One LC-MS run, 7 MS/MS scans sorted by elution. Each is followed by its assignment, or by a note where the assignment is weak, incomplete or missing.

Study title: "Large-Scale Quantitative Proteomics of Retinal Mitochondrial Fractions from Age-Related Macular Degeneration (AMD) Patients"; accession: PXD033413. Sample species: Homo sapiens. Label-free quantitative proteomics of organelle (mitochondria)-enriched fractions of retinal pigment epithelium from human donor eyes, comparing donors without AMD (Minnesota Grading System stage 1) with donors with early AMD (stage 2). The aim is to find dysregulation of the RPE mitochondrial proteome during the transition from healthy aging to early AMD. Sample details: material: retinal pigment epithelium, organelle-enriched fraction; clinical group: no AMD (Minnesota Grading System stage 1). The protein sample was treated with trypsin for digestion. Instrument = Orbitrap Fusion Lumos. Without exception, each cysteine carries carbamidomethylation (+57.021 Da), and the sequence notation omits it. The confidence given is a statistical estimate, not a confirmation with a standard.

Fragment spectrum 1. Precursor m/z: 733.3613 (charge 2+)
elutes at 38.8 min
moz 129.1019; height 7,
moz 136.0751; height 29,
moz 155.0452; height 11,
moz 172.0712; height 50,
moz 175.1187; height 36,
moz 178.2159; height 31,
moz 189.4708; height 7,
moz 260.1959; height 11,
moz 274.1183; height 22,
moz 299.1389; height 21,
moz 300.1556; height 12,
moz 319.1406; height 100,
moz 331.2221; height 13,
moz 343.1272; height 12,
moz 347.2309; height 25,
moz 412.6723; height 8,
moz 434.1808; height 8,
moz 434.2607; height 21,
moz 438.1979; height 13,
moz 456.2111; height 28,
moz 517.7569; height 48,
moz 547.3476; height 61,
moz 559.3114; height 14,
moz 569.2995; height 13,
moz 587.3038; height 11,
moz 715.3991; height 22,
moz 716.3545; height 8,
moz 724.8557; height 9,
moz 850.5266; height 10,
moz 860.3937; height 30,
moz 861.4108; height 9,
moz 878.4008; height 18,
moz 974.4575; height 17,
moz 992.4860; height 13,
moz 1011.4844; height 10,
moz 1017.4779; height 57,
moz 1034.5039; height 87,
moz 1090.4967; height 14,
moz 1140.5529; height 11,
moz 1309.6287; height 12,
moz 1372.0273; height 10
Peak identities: y1 175.1187 | y2 331.2221 | y8 1034.5039 | y8^2 517.7569 | b2 172.0712 | b3 319.1406 | y8-17 1017.4779 | b2-17 155.0452 | b8-17 860.3937 | precursor-17^2 724.8557 | imm. Y 136.0751
First choice: GNFIPYANEERR (prob. 90%)
Explained intensity: 49% | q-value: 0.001

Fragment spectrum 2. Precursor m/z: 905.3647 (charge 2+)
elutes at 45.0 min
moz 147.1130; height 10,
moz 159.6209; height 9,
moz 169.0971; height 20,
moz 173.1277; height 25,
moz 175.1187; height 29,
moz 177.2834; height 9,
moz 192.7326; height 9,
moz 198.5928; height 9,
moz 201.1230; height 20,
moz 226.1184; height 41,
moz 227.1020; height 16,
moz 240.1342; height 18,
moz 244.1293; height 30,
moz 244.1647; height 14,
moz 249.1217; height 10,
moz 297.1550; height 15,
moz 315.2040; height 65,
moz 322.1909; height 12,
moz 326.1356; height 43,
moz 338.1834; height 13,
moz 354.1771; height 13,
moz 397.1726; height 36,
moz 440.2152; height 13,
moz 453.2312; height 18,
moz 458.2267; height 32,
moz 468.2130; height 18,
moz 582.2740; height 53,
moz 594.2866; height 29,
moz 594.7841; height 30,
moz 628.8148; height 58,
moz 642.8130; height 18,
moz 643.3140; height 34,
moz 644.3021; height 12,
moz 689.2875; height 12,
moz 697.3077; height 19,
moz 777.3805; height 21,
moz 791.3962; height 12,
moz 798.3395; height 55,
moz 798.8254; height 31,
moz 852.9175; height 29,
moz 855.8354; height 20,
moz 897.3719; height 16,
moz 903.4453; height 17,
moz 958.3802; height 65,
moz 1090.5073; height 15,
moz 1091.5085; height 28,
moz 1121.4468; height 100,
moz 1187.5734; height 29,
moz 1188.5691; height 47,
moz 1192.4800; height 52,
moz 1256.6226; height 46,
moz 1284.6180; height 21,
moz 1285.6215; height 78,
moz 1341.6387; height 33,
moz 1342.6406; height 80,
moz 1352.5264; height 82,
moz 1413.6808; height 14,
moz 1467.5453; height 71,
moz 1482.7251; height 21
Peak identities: y1 175.1187 | y2 322.1909 | y3 453.2312 | y4 582.2740 | y5 697.3077 | y6 798.3395 | y7 958.3802 | y8 1121.4468 | y9 1192.4800 | y10 1352.5264 | y11 1467.5453 | y13^2 855.8354 | b4 458.2267 | b6 689.2875 | b4-18 440.2152 | a3 315.2040
First choice: VDKDCAYCTDEMFR (prob. 99%)
Explained intensity: 39% | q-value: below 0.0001

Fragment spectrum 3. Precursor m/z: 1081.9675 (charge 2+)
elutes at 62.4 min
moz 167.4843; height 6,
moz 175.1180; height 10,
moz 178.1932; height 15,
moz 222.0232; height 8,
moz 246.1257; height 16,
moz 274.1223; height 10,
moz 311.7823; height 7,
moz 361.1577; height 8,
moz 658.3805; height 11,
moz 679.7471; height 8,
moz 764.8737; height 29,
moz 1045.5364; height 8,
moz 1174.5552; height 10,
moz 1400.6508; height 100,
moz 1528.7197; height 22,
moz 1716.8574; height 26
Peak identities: y1 175.1180 | y6 658.3805 | y9 1045.5364 | y10 1174.5552 | y12 1400.6508 | y14 1528.7197 | y14^2 764.8737 | b2 274.1223 | b3 361.1577 | a2 246.1257
First choice: CLSGGCGAPEEEEEAALVER (prob. 90%)
Explained intensity: 76% | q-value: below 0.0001

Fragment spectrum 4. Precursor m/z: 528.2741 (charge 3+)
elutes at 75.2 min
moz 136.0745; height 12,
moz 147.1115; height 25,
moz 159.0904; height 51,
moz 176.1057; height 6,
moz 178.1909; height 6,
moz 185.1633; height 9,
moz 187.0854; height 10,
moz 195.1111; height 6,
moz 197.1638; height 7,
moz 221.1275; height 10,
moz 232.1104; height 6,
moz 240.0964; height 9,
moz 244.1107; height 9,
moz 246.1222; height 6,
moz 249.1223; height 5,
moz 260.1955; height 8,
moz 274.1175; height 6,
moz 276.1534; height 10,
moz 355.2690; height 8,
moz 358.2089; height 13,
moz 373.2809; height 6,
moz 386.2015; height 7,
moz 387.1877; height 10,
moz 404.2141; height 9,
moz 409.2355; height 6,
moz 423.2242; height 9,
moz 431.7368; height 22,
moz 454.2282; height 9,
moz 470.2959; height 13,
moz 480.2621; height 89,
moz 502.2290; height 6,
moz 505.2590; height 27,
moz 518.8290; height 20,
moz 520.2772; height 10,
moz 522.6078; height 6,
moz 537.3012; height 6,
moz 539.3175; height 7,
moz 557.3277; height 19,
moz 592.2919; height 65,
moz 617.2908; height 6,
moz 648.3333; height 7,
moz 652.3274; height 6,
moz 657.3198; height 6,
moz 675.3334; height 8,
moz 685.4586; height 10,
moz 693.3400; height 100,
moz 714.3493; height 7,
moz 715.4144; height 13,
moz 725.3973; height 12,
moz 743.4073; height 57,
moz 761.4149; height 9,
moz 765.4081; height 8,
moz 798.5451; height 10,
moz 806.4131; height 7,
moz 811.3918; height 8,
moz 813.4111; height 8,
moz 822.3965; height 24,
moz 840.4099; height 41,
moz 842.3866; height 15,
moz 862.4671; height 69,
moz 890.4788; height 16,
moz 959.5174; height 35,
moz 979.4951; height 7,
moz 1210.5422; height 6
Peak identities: y1 147.1115 | y2 276.1534 | y3 404.2141 | y4 505.2590 | y5 592.2919 | y6 693.3400 | y7 840.4099 | b3 355.2690 | b4 470.2959 | b5 557.3277 | b6 743.4073 | b7 890.4788 | y3-18 386.2015 | y3-17 387.1877 | y6-18 675.3334 | y7-18 822.3965 | y10-18 1210.5422 | b5-18 539.3175 | b6-18 725.3973 | a6 715.4144 | int FT-28 221.1275 | int SW-28 246.1222 | int FT 249.1223 | int SW 274.1175 | int LDSW 502.2290 | imm. W 159.0904
First choice: KLLDSWFTSTQEK (prob. 99%)
Explained intensity: 53% | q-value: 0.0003

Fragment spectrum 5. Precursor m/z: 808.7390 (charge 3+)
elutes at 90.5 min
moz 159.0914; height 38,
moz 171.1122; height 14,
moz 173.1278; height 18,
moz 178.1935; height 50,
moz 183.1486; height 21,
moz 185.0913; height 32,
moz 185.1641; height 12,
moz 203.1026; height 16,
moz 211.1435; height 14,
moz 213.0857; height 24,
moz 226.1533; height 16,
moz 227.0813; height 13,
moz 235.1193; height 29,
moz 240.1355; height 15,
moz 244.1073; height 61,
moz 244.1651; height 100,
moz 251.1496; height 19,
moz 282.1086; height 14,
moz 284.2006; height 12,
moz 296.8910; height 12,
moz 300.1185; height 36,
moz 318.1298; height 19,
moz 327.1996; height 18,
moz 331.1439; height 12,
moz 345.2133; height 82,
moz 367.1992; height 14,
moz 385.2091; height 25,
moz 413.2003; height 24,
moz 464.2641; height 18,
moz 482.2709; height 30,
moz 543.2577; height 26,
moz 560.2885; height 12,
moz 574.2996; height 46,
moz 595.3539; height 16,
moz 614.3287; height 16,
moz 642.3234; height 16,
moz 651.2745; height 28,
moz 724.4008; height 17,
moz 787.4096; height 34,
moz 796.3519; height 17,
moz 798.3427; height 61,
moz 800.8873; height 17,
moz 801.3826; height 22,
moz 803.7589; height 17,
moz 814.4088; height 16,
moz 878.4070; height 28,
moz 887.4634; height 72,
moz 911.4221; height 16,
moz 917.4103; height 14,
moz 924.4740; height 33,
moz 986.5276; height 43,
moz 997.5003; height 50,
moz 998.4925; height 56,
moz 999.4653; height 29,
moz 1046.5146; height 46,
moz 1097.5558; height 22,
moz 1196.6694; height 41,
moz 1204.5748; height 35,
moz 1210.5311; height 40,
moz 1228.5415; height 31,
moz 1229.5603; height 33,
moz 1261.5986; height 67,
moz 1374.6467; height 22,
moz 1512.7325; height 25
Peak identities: y3 345.2133 | y4 482.2709 | y5 595.3539 | y6 724.4008 | y7 887.4634 | y8 986.5276 | y10 1196.6694 | y16^2 997.5003 | y18^2 1097.5558 | b3 318.1298 | b10 1228.5415 | y3-18 327.1996 | y4-18 464.2641 | b2-18 213.0857 | b3-18 300.1185 | b4-18 413.2003 | b10-18 1210.5311 | a2 203.1026 | int YEIH 543.2577
First choice: ETSIFSYREDPIVYEIHPTK (prob. 98%)
Explained intensity: 33% | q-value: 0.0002
Likely interfering peptide: WGLGGTCVNVGCIPK/2 at m/z 809.40, with b2 244.1073 | y2 244.1651 | y5 574.2996 | y7 787.4096 | y9 1046.5146 | y11 1204.5748 | y12 1261.5986

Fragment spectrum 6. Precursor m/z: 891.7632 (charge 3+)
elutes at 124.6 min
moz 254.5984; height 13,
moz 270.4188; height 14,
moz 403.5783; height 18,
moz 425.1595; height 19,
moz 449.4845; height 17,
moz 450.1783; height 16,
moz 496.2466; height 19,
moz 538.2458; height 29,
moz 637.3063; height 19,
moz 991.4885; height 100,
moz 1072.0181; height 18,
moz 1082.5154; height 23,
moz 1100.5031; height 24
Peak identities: y8 991.4885 | y8^2 496.2466 | b3 425.1595 | b4 538.2458 | b5 637.3063 | b9 1100.5031 | b9-18 1082.5154
First choice: [+42.0106]-MNHIVQTFSPVNSGQPPNYEMLK (prob. 60%)

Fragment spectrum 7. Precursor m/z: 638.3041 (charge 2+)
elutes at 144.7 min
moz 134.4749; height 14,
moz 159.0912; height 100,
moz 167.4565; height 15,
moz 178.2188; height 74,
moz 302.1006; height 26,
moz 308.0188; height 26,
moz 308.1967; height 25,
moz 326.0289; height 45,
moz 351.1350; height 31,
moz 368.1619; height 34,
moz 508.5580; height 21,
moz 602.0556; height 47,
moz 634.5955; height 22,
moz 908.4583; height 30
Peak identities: y8 908.4583 | b3 368.1619
First choice: YFGTNSVICSK (prob. 60%)